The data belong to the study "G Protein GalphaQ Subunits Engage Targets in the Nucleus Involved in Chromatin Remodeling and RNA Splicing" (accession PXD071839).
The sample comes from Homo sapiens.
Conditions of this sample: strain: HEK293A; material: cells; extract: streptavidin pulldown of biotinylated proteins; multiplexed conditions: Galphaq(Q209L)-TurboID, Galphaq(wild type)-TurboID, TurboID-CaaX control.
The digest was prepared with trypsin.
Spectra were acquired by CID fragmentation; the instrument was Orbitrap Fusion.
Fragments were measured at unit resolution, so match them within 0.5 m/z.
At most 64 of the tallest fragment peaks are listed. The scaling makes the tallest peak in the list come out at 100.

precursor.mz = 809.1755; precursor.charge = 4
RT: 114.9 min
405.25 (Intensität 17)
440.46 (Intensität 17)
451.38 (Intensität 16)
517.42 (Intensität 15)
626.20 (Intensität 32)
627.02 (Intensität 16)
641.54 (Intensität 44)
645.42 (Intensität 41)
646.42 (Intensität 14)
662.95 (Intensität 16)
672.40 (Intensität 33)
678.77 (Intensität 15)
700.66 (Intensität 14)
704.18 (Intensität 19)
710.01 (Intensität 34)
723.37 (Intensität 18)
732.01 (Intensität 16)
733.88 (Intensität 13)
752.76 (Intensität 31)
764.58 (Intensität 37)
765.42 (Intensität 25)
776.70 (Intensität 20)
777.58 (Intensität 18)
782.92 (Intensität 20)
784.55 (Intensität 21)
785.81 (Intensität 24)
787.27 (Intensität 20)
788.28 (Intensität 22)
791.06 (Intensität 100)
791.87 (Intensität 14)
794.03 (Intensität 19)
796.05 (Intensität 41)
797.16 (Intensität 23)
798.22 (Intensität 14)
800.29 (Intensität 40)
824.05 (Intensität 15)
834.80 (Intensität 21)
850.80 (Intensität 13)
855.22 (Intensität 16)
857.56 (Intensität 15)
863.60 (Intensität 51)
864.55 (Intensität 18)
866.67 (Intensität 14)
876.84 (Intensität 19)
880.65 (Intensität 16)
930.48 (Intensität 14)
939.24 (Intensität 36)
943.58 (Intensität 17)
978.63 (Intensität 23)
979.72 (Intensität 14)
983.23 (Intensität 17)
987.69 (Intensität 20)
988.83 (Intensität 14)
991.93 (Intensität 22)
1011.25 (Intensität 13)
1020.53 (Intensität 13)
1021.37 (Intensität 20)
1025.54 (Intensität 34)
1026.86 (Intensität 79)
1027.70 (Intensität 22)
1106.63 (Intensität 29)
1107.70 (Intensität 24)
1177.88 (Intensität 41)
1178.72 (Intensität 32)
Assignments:
m/z 405.25: y3 +MVR
m/z 764.58: y6 +PYV
m/z 863.60: y7 +V
m/z 978.63: y8 +D
m/z 1106.63: y9 +Q
m/z 794.03: y13^2+
m/z 943.58: y16^2+ +LEG
m/z 517.42: b2 +[TMTpro]-VI
m/z 645.42: b3 +Q
m/z 440.46: b5^2+ +PH
m/z 796.05: b13^2+
m/z 672.40: b17^3+
m/z 646.42: b3 iso1
m/z 864.55: y7 iso1
m/z 979.72: y8 iso1
m/z 1107.70: y9 iso1
Interpretation: [TMTpro]-VIQPHGGGSNPLEGTQ[Deamidated]HLQDVPYVMVR (confidence 0.40) or [TMTpro]-VIQPHGGGSNPLEGTQHLQDVPYVMVR isolated at M+1 (confidence 0.30) or [TMTpro]-VIQPHGGGSN[Deamidated]PLEGTQHLQDVPYVMVR (confidence 0.10) or [TMTpro]-VIQPHGGGSNPLEGTQHLQ[Deamidated]DVPYVMVR (confidence 0.10)
Source protein: Desmoglein-2 (DSG2, Q14126)
Residues: 991-1017